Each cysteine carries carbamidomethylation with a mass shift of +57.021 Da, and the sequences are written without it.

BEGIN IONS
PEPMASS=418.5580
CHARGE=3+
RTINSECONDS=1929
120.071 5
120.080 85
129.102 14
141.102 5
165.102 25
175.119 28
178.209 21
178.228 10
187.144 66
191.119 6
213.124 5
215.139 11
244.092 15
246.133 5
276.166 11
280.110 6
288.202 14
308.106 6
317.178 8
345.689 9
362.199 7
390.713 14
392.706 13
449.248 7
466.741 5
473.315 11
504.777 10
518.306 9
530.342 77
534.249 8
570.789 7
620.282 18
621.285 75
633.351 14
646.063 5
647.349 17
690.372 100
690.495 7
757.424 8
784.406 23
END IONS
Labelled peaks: 175.119: y1 +R | 518.306: y3 +TK[+114.0429] | 647.349: y4 +E | 784.406: y5 +H | 392.706: y5^2 | 449.248: y6^2 +I | 570.789: y8^2 +DQ
Shortlist:
- LDQIHETK[+114.0429]R - 90%
Modifications: a diglycine remnant of ubiquitin on K8
Elemental formula: C52H88N18O18
Theoretical neutral mass: 1252.6524 Da
Mass error: -0.2 ppm
Matched intensity: 13%
Bond coverage: 6 of 8
Source protein: Rab-like protein 3 (RABL3, Q5HYI8)
Location: 149-157
Species: Homo sapiens
Precursor neutral mass: 1252.652 Da

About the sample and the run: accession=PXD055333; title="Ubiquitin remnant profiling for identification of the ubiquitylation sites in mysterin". The biological material was derived from Homo sapiens. Experimental condition: strain: HEK293T; material: cells; genotype: mysterin RZ finger mutant (H4509A) overexpression; extract: K-ε-GG ubiquitin remnant peptide enrichment. Digestion of the proteins employed trypsin. Fragmentation by HCD; spectra measured on Orbitrap Fusion Lumos.